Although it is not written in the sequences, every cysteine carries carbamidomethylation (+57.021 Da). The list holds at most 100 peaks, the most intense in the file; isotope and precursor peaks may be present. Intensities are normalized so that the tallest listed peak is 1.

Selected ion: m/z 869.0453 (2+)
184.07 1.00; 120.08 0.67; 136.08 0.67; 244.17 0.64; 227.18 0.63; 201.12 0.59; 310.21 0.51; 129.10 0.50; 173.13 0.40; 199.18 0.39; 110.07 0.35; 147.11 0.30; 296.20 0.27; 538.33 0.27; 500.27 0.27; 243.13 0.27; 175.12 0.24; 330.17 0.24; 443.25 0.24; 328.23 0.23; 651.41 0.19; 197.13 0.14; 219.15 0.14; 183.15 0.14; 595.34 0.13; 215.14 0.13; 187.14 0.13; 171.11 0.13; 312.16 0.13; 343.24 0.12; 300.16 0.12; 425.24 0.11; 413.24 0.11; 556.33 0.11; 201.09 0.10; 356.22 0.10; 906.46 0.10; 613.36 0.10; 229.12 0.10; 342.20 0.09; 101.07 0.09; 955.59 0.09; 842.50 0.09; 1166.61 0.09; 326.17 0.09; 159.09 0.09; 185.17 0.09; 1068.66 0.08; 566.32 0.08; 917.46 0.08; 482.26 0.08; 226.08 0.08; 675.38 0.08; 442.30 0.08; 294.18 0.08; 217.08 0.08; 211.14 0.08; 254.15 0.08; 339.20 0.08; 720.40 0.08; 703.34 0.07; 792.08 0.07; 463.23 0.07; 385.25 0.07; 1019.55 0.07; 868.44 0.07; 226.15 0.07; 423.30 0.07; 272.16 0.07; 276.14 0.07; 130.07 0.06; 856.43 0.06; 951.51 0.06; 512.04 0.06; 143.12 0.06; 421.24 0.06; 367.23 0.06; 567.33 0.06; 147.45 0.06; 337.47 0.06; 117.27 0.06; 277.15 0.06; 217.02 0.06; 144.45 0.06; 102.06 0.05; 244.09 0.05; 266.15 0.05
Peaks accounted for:
  147.11 y(1)
  244.17 y(2)
  343.24 y(3)
  442.30 y(4)
  842.50 y(8)
  955.59 y(9)
  1068.66 y(10)
  227.18 b(2)
  328.23 b(3)
  556.33 b(5)
  129.10 y(1)-H2O
  226.15 y(2)-H2O
  413.24 y(8)-NH3 2+
  310.21 b(3)-H2O
  538.33 b(5)-H2O
  651.41 b(6)-H2O
  199.18 a(2)
  296.20 internal VVP
  300.16 internal AEV
  312.16 internal TVE-H2O
  330.17 internal TVE
  342.20 internal VEI
  356.22 internal EIL
  385.25 internal ISIA
  425.24 internal EVVP
  443.25 internal LTVE
Top candidate: LLTVEILISIAEVVPK
Confidence: 99%
Formula: C82H145N17O23
Monoisotopic mass: 1736.0699 Da
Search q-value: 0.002
Source protein: Protein phosphatase PP2A regulatory subunit A (NCU00488, A7UVV2)
Residues: 223-238
Species: Neurospora crassa

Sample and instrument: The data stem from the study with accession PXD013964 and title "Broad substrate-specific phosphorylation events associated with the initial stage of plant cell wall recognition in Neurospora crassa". The sample comes from Neurospora crassa. Recorded for this sample: strain: FGSC 2489; genotype: wild type; medium: Vogel's salts, pre-grown on 2% sucrose; treatment: cellobiose; dose: 0.5%; time: 2 minute. Proteins were subjected to digestion with trypsin. The data come from Q Exactive.